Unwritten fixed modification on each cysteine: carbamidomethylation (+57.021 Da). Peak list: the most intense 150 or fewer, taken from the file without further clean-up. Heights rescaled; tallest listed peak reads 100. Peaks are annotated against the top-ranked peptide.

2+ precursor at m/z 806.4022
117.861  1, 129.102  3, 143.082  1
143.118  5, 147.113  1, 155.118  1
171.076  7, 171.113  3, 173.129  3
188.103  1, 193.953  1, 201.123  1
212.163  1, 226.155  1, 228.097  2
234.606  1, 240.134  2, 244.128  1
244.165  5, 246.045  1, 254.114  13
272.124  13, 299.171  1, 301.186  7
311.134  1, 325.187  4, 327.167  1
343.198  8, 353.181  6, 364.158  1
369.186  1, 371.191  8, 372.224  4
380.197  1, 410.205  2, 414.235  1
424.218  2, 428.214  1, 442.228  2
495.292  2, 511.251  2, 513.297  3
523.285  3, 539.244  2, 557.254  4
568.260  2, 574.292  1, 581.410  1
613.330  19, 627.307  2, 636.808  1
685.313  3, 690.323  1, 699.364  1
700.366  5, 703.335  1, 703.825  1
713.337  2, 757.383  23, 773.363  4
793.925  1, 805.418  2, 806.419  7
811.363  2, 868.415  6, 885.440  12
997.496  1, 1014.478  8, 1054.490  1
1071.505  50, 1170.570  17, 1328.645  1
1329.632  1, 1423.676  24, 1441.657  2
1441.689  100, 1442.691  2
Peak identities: 129.102 y1-H2O+, 143.082 int AA, 143.118 a2+, 147.113 y1+, 171.076 int P[Oxidation]G, 171.113 b2+, 173.129 int TV-CO, 201.123 int TV, 226.155 y2-H2O+, 244.165 y2+, 254.114 int P[Oxidation]GT-H2O, 272.124 int P[Oxidation]GT, 301.186 y3+, 371.191 int P[Oxidation]GTV, 372.224 y4+, 414.235 a5+, 424.218 b5-H2O+, 428.214 int P[Oxidation]GTVG, 442.228 b5+, 523.285 b6-H2O+, 557.254 int P[Oxidation]GTVGE, 613.330 y7+, 627.307 y14-H2O++, 700.366 y8+, 757.383 y9+, 868.415 y10-NH3+, 885.440 y10+, 1014.478 y11+, 1071.505 y12+, 1170.570 y13+, 1328.645 y15+, 1423.676 y16-H2O+, 1441.689 y16+, 1442.691 y16+ isotope
Putative IDs: {"GLP[Oxidation]GTVGEQGSP[Oxidation]GAAGPK": "70%", "something unlisted": "30%"}
Measured neutral mass: 1610.790 Da

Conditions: Derived from Danio rerio. Sample conditions: material: larval heads. Digestion of the proteins employed trypsin. The peptides were measured on Q Exactive. Fragment m/z values are singly charged equivalents where a charge could be assigned, and as recorded otherwise.